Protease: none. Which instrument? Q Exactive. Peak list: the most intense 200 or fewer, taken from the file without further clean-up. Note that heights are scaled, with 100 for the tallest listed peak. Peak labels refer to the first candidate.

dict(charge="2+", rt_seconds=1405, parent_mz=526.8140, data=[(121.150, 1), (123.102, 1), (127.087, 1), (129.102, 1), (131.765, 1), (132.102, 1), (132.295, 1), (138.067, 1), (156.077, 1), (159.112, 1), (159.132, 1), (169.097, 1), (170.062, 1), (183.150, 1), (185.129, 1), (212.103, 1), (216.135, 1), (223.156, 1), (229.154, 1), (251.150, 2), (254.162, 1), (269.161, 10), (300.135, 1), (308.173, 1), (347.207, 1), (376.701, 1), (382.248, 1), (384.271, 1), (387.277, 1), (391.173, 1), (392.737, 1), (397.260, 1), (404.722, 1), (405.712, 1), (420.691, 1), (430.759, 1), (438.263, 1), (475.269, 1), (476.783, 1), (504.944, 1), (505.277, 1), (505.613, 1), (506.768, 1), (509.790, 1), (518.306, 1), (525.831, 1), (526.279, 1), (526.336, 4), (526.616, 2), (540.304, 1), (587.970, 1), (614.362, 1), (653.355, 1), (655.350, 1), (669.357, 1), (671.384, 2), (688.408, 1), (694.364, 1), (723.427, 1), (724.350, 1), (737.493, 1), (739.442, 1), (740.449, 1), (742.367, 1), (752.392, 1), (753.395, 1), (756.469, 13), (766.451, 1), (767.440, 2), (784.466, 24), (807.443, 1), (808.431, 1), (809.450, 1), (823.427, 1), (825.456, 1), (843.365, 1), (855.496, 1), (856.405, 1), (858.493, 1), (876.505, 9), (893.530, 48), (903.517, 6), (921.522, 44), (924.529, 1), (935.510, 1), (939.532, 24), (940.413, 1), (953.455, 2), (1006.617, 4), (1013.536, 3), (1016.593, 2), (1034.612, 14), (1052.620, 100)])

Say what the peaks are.
132.102 [y1+], 251.150 [y2-H2O+], 269.161 [y2+], 308.173 [internal GLH], 382.248 [y3+], 384.271 [b3+], 392.737 [b7++], 404.722 [y7-NH3++], 518.306 [p-NH3++], 614.362 [b5+], 669.357 [y6+], 671.384 [b6+], 756.469 [a7+], 766.451 [b7-H2O+], 767.440 [b7-NH3+], 784.466 [b7+], 807.443 [y7-H2O+], 808.431 [y7-NH3+], 825.456 [y7+], 893.530 [a8+], 903.517 [b8-H2O+], 921.522 [b8+], 924.529 [y8+], 1052.620 [p+]

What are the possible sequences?
KVRETGLHL (prob. 0.99)

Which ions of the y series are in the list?
y1, y2, y3, y6, y7 and y8.